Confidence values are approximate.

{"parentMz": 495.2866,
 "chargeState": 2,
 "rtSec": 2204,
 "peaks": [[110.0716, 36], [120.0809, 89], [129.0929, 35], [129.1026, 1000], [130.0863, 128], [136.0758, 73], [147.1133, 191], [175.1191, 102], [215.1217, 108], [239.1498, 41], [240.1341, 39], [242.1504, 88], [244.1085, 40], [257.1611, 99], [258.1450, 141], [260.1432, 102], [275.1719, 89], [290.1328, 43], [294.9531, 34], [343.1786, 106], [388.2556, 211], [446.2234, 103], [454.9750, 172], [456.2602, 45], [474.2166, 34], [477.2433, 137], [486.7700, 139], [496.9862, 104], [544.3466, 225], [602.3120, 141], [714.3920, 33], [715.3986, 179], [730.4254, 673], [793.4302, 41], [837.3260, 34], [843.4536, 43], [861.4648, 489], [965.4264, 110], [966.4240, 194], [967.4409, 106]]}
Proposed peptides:
  KMWGVLQK (confidence 0.99)
Mods: none; Chemical formula: C46H76N12O10S; Monoisotopic mass: 988.5528 Da; Mass error: +5.9 ppm; Explained intensity: 74%; From protein: Zinc finger protein Pegasus (IKZF5, Q9H5V7); Organism: Homo sapiens; Residues the ladder does not order: G4-V5
Fragment assignments: 129.1026 -> y(1)-H2O+, 730.4254 -> y(6)+, 861.4648 -> y(7)+, 544.3466 -> y(5)+, 388.2556 -> y(3)+, 147.1133 -> y(1)+, 715.3986 -> b(6)+, 258.1450 -> y(2)-NH3+, 602.3120 -> b(5)+, 486.7700 -> p-NH3++, 130.0863 -> y(1)-NH3+, 343.1786 -> int WGV, 446.2234 -> b(3)+, 260.1432 -> b(2)+, 257.1611 -> y(2)-H2O+, 275.1719 -> y(2)+, 242.1504 -> int LQ, 456.2602 -> int WGVL, 843.4536 -> b(7)+, 244.1085 -> int WG, 474.2166 -> int MWGV

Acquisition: Sample organism: Homo sapiens. Cleaved with trypsin. The fragments were produced by HCD.